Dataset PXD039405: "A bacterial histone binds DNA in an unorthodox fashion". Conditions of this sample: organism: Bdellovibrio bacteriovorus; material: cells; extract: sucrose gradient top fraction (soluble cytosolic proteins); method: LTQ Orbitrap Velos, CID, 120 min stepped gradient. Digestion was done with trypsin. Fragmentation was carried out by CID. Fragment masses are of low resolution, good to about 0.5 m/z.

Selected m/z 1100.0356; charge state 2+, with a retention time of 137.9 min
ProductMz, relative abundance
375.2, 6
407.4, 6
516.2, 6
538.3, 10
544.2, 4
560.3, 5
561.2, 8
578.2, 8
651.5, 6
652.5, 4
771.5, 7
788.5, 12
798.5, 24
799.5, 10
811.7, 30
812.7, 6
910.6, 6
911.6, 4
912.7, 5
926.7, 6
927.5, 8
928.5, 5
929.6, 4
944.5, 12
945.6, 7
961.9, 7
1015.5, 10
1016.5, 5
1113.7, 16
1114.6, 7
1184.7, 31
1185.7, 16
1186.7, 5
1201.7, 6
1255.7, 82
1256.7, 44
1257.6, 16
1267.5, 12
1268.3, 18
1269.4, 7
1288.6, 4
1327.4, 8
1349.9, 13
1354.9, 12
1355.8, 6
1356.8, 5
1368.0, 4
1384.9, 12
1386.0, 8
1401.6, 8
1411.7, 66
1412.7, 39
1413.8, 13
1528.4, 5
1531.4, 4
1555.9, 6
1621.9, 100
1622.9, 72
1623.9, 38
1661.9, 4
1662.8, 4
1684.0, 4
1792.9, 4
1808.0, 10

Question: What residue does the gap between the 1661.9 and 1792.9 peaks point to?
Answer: A residue mass of 131.0, that of methionine (M), matches the observed gap of 131.0.

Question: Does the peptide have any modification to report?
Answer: None.

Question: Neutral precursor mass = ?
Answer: 2198.057 Da = 2 × (m/z − 1.00728).

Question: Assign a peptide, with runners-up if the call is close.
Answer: NYNGEPIGVAADSIFLMMTR
Confidence: confident, 99%

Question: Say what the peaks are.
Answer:
b3-17	375.2
y3	407.4
y4	538.3
b5-18	560.3
b5-17	561.2
b5	578.2
y5	651.5
b7-17	771.5
b7	788.5
y6	798.5
y6 M+1	799.5
y15^2	811.7
y7	911.6
b9-17	927.5
b9-17 M+1	928.5
b9	944.5
b9 M+1	945.6
b10	1015.5
b10 M+1	1016.5
y9	1113.7
y9 M+1	1114.6
y10	1184.7
y10 M+1	1185.7
b12	1201.7
y11	1255.7
y11 M+1	1256.7
b13	1288.6
y12	1354.9
y12 M+1	1355.8
y13	1411.7
y13 M+1	1412.7
y15	1621.9
y15 M+1	1622.9
b16	1661.9
b16 M+1	1662.8
b17	1792.9
y17	1808.0

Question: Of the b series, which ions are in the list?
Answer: b5, b7, b9, b10, b12, b13, b16 and b17.

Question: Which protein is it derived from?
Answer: Uncharacterized protein (AZI85_02045, A0A150WW37, Bdellovibrio bacteriovorus), residues 304 to 323; it is shared, with other genes numbering 2.

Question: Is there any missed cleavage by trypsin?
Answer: None present.